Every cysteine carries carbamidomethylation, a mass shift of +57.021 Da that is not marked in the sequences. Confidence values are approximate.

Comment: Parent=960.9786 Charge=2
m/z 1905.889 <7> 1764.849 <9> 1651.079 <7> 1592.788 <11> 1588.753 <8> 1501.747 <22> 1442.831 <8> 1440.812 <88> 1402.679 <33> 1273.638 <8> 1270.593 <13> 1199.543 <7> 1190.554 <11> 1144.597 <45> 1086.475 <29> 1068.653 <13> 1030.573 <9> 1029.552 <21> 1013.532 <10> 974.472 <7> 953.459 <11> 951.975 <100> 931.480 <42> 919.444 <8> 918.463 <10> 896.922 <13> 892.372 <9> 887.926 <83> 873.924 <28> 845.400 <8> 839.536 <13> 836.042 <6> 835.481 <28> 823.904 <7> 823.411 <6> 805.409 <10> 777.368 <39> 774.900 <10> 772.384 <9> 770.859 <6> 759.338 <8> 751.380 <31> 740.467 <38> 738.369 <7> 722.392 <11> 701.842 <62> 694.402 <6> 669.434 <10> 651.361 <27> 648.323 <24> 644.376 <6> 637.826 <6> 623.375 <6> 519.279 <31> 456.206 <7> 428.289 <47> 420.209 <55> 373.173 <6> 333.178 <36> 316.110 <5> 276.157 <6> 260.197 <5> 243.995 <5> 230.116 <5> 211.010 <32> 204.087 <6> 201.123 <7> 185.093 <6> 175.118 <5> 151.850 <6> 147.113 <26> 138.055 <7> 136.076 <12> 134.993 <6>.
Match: RSFFIALGHDEEVSGEK
How sure: near certain, 99%
Mods: none; Calculated monoisotopic mass: 1919.9377 Da; Share of listed intensity explained: 58%; Precursor neutral mass: 1919.943 Da; Order not shown by the fragments: S2-I5, G8-H9
Fragment ions:
147.11 y1
276.16 y2
333.18 y3
373.17 internal EVSG
420.21 y4
519.28 y5
648.32 y6
651.36 b5
694.40 a6
701.84 b12++
722.39 b6
751.38 b13++
777.37 y7
823.41 b15++
835.48 b7
873.92 y16-H2O++
887.93 b16++
951.98 parent-H2O++
1029.55 b9
1086.48 y10
1144.60 b10
1199.54 y11
1270.59 y12
1273.64 b11
1402.68 b12
1501.75 b13
1764.85 y16

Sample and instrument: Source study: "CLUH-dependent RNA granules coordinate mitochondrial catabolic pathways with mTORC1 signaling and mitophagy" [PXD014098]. The sample was obtained from Mus musculus. Conditions of this sample: material: primary hepatocytes; genotype: liver-specific Cluh knockout. Digestion was done with trypsin. The instrument was Q Exactive, and the fragmentation method was HCD.